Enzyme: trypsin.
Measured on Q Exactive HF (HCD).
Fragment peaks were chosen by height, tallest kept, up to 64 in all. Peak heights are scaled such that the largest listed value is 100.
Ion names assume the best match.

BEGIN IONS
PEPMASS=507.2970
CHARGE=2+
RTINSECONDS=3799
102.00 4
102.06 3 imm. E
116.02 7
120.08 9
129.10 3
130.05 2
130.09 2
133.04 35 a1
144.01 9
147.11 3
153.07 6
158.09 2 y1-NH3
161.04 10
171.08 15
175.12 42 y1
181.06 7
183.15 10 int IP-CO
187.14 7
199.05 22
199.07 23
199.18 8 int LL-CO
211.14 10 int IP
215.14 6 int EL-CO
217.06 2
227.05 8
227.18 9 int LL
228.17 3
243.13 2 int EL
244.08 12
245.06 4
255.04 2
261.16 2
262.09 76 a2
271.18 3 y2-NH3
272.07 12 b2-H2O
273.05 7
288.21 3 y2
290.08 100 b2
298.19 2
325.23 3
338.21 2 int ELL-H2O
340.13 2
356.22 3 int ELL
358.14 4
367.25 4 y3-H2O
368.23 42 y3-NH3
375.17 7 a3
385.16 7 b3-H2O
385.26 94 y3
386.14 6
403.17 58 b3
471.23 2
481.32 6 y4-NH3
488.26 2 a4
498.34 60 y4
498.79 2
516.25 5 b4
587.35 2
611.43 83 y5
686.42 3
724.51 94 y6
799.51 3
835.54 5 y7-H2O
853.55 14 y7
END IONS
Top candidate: C(+57.02)ELLIPIR
Match confidence: secure
Elemental formula: C45H80N12O12S; Theoretical neutral mass: 1012.5739 Da; Cleavages seen: 7 of 7; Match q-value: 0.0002